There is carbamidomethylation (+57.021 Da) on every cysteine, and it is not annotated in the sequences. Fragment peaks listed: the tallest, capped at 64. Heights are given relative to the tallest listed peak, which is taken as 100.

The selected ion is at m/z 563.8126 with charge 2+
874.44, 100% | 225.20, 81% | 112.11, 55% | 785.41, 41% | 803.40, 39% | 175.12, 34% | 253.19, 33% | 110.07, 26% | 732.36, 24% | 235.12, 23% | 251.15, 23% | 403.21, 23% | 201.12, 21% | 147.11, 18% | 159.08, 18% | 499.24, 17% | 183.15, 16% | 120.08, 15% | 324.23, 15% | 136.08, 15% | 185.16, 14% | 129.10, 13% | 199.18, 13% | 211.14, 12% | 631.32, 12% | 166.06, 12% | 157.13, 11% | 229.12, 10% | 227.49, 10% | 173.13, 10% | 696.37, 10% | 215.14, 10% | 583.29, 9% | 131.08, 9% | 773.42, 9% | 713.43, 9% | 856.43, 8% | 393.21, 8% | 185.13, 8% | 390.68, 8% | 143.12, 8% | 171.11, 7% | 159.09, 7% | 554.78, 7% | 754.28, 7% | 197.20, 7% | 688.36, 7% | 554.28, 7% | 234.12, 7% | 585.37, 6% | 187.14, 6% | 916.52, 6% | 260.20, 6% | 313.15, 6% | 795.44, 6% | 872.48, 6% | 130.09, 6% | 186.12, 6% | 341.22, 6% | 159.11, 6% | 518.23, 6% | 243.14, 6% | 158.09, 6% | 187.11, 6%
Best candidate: (+26)-ILAATIDNNR (likely, 80%); alternatively none of these (unlikely, 20%)
Neutral mass: 1125.611 Da
Annotation:
874.44, 100% "y8" | 225.20, 81% "a2" | 112.11, 55% "a1" | 785.41, 41% "?" | 803.40, 39% "y7" | 175.12, 34% "y1" | 253.19, 33% "b2" | 110.07, 26% "?" | 732.36, 24% "y6" | 235.12, 23% "?" | 251.15, 23% "?" | 403.21, 23% "y3" | 201.12, 21% "internal-ID-CO" | 147.11, 18% "?" | 159.08, 18% "?" | 499.24, 17% "?" | 183.15, 16% "?" | 120.08, 15% "?" | 324.23, 15% "b3" | 136.08, 15% "?" | 185.16, 14% "?" | 129.10, 13% "?" | 199.18, 13% "?" | 211.14, 12% "?" | 631.32, 12% "y5" | 166.06, 12% "?" | 157.13, 11% "internal-LA-CO" | 229.12, 10% "internal-ID" | 227.49, 10% "?" | 173.13, 10% "?" | 696.37, 10% "?" | 215.14, 10% "internal-TI" | 583.29, 9% "?" | 131.08, 9% "?" | 773.42, 9% "?" | 713.43, 9% "?" | 856.43, 8% "y8-H2O" | 393.21, 8% "?" | 185.13, 8% "internal-LA" | 390.68, 8% "?" | 143.12, 8% "?" | 171.11, 7% "?" | 159.09, 7% "?" | 554.78, 7% "?" | 754.28, 7% "?" | 197.20, 7% "?" | 688.36, 7% "?" | 554.28, 7% "?" | 234.12, 7% "?" | 585.37, 6% "?" | 187.14, 6% "internal-TI-CO" | 916.52, 6% "?" | 260.20, 6% "?" | 313.15, 6% "?" | 795.44, 6% "?" | 872.48, 6% "?" | 130.09, 6% "?" | 186.12, 6% "?" | 341.22, 6% "?" | 159.11, 6% "?" | 518.23, 6% "y4" | 243.14, 6% "?" | 158.09, 6% "y1-NH3" | 187.11, 6% "?"

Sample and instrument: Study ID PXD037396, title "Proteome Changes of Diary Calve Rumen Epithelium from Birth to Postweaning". The sample material stems from Bos taurus. The sample: strain: Holstein; material: rumen epithelium. Enzyme: trypsin. Measured on Q Exactive HF (HCD).